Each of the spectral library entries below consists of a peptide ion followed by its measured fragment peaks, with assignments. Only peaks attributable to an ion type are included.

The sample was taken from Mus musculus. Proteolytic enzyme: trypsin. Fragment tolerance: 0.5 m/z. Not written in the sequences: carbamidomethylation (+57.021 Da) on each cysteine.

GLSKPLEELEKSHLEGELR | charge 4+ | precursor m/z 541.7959
110.17	484	imm(H)
143.07	999	a2
171.14	301	b2
288.21	341	y2
466.31	492	b5-17
474.38	372	y4
535.02	430	y9(2+)
593.88	831	y15(3+)
599.61	454	y10(2+)
603.31	458	y5
656.00	479	y11(2+)
716.41	398	y6
720.45	241	y12(2+)
785.25	594	y13(2+)
841.72	307	y14(2+)
854.42	196	b8
890.13	814	y15(2+)
940.51	287	y8
How sure: high

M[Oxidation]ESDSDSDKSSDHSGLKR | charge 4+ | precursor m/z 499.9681
110.06	459	imm(H)
175.11	541	y1
249.16	160	a2
303.23	206	y2
349.30	373	y6(2+)
455.26	206	y4-18
461.08	249	b4-18
473.36	482	y4
474.28	174	y4 iso1
493.97	999	y9(2+)
507.15	399	y14(3+)
557.94	358	y10(2+)
560.32	657	y5
561.34	215	y5 iso1
615.24	251	y11(2+)
760.03	169	y14(2+)
How sure: high